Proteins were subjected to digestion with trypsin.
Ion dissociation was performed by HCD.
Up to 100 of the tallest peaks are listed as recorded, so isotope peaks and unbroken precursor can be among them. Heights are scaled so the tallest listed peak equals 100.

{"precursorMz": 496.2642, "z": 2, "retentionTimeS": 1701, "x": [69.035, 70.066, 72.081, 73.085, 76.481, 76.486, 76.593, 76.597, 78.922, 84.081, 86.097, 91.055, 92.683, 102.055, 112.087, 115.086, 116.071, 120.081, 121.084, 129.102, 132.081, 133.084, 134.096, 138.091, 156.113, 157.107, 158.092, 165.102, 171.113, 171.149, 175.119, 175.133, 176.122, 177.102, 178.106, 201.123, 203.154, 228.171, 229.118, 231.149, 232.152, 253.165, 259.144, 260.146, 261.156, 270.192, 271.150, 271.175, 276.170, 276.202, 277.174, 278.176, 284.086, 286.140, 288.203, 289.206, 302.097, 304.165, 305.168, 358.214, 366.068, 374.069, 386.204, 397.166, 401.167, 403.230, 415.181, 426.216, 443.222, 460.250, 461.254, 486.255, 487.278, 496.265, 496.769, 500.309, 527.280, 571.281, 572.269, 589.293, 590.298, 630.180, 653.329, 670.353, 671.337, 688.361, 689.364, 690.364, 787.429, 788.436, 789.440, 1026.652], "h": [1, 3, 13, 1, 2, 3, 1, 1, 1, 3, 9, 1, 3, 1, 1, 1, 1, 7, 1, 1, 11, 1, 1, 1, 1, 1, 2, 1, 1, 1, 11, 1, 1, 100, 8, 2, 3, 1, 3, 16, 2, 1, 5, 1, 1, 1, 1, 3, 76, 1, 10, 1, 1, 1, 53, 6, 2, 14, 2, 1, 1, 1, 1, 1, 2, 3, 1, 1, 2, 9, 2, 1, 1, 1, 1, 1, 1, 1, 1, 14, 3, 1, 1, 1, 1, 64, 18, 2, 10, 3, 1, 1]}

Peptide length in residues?
Its length is 8 residues.

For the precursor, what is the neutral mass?
990.514 Da, calculated as (m/z − 1.00728) × 2.

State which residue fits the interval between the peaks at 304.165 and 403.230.
It works out to 99.065, which fits valine (V) (residue mass 99.068).

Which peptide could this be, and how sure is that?
[Carbamidomethyl]-FVVEGDLR
Probability correct: 90%

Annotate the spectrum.
72.081 is immonium V | 73.085 is immonium V isotope | 86.097 is immonium L/I | 102.055 is immonium E | 112.087 is immonium R-NH3 | 120.081 is immonium F | 121.084 is immonium F isotope | 157.107 is y1-H2O | 158.092 is y1-NH3 | 175.119 is y1 | 176.122 is y1 isotope | 177.102 is a1 | 178.106 is a1 isotope | 201.123 is internal VE-CO | 229.118 is internal VE | 270.192 is y2-H2O | 271.175 is y2-NH3 | 276.170 is a2 | 277.174 is a2 isotope | 278.176 is a2 2nd isotope | 284.086 is internal EGD-H2O | 286.140 is internal VEG | 288.203 is y2 | 289.206 is y2 isotope | 302.097 is internal EGD | 304.165 is b2 | 305.168 is b2 isotope | 386.204 is y3-NH3 | 401.167 is internal VEGD | 403.230 is b3 | 415.181 is internal EGDL | 443.222 is y4-NH3 | 460.250 is y4 | 461.254 is y4 isotope | 496.265 is parent 2+ | 496.769 is parent 2+ isotope | 571.281 is b5-H2O | 572.269 is y5-NH3 | 589.293 is b5 | 590.298 is b5 isotope | 670.353 is y6-H2O | 671.337 is y6-NH3 | 688.361 is y6 | 689.364 is y6 isotope | 690.364 is y6 2nd isotope | 787.429 is y7 | 788.436 is y7 isotope | 789.440 is y7 2nd isotope